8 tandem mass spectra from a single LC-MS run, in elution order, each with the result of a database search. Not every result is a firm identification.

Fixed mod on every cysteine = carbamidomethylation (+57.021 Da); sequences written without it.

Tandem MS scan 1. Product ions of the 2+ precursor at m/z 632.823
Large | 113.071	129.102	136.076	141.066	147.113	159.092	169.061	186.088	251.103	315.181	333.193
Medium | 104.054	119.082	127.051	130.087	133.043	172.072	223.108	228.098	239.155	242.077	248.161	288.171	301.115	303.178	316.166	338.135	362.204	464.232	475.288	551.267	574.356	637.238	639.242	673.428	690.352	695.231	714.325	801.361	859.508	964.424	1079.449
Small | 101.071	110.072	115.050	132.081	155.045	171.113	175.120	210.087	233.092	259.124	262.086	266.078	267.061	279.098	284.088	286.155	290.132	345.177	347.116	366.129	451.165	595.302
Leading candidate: GSTCWVVLNTK
Assignment confidence: secure, 99%
Source protein: Acyl-ACP thioesterase (HMPREF9195_02288, A0AA87NPV3)
Residues: 140-150
Residues whose order the peaks leave open: G1-C4
Fragment annotation:
- 127.051: b2-18
- 129.102: y1-18
- 130.087: y1-17
- 133.043: Imm-C(cam)
- 147.113: y1
- 159.092: Imm-W
- 228.098: b3-18
- 248.161: y2
- 345.177: y3-17
- 362.204: y3
- 475.288: y4
- 574.356: y5
- 595.302: y10-18^2
- 673.428: y6
- 859.508: y7

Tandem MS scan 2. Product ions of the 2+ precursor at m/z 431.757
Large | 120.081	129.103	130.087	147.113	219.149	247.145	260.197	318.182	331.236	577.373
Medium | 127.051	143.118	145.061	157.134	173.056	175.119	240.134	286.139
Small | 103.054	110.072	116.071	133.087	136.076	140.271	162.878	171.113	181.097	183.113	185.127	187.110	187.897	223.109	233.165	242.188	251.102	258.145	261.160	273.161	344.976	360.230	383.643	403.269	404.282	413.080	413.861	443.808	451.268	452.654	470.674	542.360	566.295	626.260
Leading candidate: DGLFVAIK
Assignment confidence: favoured, 65%
Fragment annotation:
- 120.081: Imm-F
- 129.103: y1-18
- 130.087: y1-17
- 143.118: internal GL-28
- 145.061: a2
- 147.113: y1
- 157.134: internal AI-28
- 171.113: internal GL
- 173.056: b2
- 185.127: internal AI
- 219.149: internal FV-28
- 233.165: internal LF-28
- 242.188: y2-18
- 247.145: internal FV
- 258.145: a3
- 260.197: y2
- 261.160: internal LF
- 286.139: b3
- 318.182: internal GLF
- 331.236: y3
- 360.230: internal LFV
- 577.373: y5

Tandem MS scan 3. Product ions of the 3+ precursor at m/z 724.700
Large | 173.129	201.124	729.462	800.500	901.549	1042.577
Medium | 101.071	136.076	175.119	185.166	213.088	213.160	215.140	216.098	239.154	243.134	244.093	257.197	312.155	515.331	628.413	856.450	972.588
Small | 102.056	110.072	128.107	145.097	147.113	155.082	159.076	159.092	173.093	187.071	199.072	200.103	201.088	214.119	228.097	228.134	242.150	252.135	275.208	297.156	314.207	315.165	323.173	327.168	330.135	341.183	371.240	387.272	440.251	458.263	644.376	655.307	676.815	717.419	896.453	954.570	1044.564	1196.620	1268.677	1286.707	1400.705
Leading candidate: SIIESLEDQDPDLAEEIKK
Assignment confidence: favoured, 70%
Fragment annotation:
- 101.071: Imm-Q
- 102.056: Imm-E
- 147.113: y1
- 173.129: a2
- 201.124: b2
- 257.197: y2-18
- 275.208: y2
- 314.207: b3
- 717.419: y6
- 1042.577: y9
- 1400.705: y12
Probable co-eluting peptide: LSGTVSQNVDAQATATLQVLR [z=3] - y1 175.119, y3 387.272, b5 458.263, y4 515.331, y5 628.413, y6 729.462, y7 800.500, y8 901.549, y9 972.588, y12 1286.707

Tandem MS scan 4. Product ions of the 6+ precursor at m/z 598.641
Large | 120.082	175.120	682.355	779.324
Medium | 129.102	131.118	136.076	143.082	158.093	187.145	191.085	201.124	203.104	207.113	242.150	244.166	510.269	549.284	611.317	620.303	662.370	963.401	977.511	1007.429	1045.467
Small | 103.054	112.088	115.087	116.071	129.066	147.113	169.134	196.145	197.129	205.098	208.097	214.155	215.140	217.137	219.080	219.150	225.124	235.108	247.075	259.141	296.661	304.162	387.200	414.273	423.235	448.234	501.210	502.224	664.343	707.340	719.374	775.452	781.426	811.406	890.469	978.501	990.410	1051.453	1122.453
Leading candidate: not identified

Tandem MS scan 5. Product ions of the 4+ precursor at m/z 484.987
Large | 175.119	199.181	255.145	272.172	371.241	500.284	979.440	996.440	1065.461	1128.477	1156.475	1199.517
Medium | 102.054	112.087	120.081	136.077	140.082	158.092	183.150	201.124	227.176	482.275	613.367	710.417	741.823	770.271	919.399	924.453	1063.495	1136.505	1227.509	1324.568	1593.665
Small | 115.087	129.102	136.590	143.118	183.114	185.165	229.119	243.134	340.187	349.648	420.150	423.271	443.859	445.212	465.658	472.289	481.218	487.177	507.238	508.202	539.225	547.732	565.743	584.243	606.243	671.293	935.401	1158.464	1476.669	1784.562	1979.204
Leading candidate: no peptide assigned

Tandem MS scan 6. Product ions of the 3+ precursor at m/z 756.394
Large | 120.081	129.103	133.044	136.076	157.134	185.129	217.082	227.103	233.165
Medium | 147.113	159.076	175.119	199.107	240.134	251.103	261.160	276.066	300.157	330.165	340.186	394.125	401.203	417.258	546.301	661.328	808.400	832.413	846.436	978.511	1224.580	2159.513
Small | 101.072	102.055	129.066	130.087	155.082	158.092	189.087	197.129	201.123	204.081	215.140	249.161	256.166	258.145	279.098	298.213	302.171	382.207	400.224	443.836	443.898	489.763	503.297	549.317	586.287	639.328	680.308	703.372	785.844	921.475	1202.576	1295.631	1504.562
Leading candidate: unknown
Part of the spectrum fits: TDIAIALDCASSELFDEGGRK [z=3] - y1 147.113, b2 217.082, b3 330.165, b4 401.203, y4 417.258, y5 546.301, y6 661.328, y7 808.400, y8 921.475, y11 1224.580, y12 1295.631

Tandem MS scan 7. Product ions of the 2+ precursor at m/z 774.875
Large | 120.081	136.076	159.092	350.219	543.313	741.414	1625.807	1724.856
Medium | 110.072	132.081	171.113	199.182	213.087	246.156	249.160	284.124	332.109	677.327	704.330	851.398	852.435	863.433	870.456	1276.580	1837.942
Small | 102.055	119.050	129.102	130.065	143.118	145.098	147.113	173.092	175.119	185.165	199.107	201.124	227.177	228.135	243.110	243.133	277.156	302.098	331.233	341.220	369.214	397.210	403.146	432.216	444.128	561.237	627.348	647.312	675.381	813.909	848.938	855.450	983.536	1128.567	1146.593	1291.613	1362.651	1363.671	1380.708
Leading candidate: not identified
Part of the spectrum fits: VIHPDLKPYANDFDVILYLEPTPDAIK [z=4] - y1 147.113, y3 331.233, b3 350.219, y5 543.313, b6 675.381, y7 741.414, y8 870.456, y9 983.536, b15 1724.856, b16 1837.942

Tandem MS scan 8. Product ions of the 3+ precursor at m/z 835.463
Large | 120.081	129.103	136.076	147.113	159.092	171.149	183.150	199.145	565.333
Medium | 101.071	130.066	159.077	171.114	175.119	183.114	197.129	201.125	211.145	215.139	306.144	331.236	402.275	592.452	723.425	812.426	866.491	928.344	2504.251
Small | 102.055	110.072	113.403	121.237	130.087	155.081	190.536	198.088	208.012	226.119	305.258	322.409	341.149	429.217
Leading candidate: VVITGTGIISPIGEDWTTVYAALK
Assignment confidence: probable, 90%
Source protein: Ketosynthase family 3 (KS3) domain-containing protein (HMPREF9195_00727, A0AA87NND1)
Residues: 5-28
Residues whose order the peaks leave open: I3-W16, T17-V19, A22-L23
Fragment annotation:
- 102.055: Imm-E
- 129.103: y1-18
- 130.087: y1-17
- 136.076: Imm-Y
- 147.113: y1
- 159.077: internal TG
- 159.092: Imm-W
- 171.114: internal GI
- 171.149: a2
- 183.114: internal IS-18
- 183.150: internal PI-28
- 197.129: internal IT-18
- 199.145: b2
- 201.125: internal IS
- 211.145: internal PI
- 215.139: internal IT
- 306.144: internal YAA
- 331.236: y3
- 402.275: y4
- 565.333: y5
- 866.491: y8

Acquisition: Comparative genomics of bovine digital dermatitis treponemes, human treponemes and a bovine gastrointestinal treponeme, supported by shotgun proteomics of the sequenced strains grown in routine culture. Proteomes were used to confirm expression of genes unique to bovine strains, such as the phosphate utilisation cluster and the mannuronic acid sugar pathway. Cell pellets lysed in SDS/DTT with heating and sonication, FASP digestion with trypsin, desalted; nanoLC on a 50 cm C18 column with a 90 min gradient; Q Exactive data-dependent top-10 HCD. Conditions of this sample: material: cell pellet. Peptides were produced with trypsin as the protease. Source instrument: Q Exactive.